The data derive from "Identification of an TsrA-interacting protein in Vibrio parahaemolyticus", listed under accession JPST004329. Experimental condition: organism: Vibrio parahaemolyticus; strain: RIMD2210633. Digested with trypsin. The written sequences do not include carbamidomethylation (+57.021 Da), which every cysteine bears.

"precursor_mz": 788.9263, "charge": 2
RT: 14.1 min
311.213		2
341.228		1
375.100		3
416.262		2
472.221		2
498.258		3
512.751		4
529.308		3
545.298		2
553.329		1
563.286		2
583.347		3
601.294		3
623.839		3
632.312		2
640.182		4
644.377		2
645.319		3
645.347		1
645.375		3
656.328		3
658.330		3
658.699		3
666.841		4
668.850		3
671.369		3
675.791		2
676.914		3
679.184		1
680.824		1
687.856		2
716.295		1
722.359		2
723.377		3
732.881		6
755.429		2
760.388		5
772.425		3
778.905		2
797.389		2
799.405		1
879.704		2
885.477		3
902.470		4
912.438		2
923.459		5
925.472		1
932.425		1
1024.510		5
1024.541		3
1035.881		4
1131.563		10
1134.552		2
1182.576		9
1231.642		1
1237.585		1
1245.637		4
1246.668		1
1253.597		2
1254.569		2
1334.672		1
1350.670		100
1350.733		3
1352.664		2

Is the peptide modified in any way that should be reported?
No, none.

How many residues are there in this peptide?
The peptide has 15 residues.

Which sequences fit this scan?
LLPAGTTYDNVSIGR 0.99

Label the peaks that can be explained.
y13 = 1350.670; y11 = 1182.576; y7 = 760.388; y9 = 1024.510; y8 = 923.459; y13-H2O^2 = 666.841; y9^2 = 512.751; y6 = 645.375; y14-H2O^2 = 723.377; y12 = 1253.597; y10^2 = 563.286; b6 = 553.329

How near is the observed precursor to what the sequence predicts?
The expected m/z is 788.9201, making the error +7.8 ppm.

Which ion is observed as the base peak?
At m/z 1350.670: y13, corresponding to the last 13 residues (PAGTTYDNVSIGR), charge 1+.